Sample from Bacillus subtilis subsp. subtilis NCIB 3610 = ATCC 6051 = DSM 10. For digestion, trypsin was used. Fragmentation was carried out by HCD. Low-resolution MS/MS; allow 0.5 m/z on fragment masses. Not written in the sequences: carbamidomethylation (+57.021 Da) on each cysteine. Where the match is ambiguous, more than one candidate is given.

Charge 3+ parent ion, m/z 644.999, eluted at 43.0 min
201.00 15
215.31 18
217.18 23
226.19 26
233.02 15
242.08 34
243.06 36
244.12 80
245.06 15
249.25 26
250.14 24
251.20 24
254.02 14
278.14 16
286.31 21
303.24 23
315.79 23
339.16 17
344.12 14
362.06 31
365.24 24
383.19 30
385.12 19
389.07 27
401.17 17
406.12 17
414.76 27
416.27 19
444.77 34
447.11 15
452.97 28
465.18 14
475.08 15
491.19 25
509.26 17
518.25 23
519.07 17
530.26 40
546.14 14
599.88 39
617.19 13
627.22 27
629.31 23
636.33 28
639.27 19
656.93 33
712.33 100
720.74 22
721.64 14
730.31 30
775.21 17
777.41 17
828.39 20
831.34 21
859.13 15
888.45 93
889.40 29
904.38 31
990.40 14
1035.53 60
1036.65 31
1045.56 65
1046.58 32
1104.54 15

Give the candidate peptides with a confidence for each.
- ESYLQNYFGTTVNIKR (high, 99%)

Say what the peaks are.
y8	888.45
y9	1035.53
y4	530.26
y10++	599.88
y8++	444.77
y11++	656.93
y9 M+1	1036.65
b3-H2O	362.06
y6	730.31
y8 M+1	889.40
y9++	518.25
y2	303.24
y5	629.31
y12++	720.74
y7	831.34
precursor-H2O+++	639.27
y3	416.27
y13++	777.41
y14++	859.13
a4	465.18